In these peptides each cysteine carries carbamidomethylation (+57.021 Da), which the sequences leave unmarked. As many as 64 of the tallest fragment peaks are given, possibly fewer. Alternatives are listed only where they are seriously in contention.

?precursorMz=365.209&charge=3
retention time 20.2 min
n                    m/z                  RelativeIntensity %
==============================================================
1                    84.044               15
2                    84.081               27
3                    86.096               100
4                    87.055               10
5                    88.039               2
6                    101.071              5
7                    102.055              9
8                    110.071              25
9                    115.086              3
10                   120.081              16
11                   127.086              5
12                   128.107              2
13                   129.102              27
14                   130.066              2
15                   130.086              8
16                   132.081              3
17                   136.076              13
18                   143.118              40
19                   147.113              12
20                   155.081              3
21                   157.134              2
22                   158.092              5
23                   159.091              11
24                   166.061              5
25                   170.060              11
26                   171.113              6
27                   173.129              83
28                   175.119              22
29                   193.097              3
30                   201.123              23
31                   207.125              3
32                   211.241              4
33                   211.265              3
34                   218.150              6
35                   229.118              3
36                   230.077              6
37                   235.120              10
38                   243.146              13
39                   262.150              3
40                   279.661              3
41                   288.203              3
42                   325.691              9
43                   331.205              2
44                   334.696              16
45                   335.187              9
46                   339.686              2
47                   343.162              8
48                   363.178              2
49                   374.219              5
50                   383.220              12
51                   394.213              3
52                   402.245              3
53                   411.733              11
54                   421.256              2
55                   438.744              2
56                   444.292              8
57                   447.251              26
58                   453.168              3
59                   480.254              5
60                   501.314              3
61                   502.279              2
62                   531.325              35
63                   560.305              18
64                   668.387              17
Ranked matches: {"SLAGPHSIVGR": 0.99}
Modified residues: none | Chemical formula: C47H80N16O14 | Theoretical neutral mass: 1092.6040 Da | Protein: Extracellular superoxide dismutase [Cu-Zn] (SOD3, P08294) | Residues: 166-176 | Protein's organism: Homo sapiens | Neutral mass: 1092.605 Da | Cleavage: one end was not made by the enzyme
What each peak is: 175.119: y1 | 331.205: y3 | 444.292: y4 | 531.325: y5 | 668.387: y6 | 334.696: y6++ | 383.220: y7++ | 411.733: y8++ | 447.251: y9++ | 201.123: b2 | 158.092: y1-NH3 | 325.691: y6-H2O++ | 374.219: y7-H2O++ | 173.129: a2 | 127.086: int(GP-CO) | 155.081: int(GP) | 207.125: int(PH-CO) | 235.120: int(PH) | 363.178: int(AGPH) | 86.096: Imm-L/I | 110.071: Imm-H

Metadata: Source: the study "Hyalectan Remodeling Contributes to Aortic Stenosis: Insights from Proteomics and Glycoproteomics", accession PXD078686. The specimen is from Homo sapiens. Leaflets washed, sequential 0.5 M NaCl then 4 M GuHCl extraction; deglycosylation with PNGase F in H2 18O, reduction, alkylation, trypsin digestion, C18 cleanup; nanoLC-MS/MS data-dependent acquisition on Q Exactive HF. Digest: trypsin. Which instrument and fragmentation? Q Exactive HF and HCD.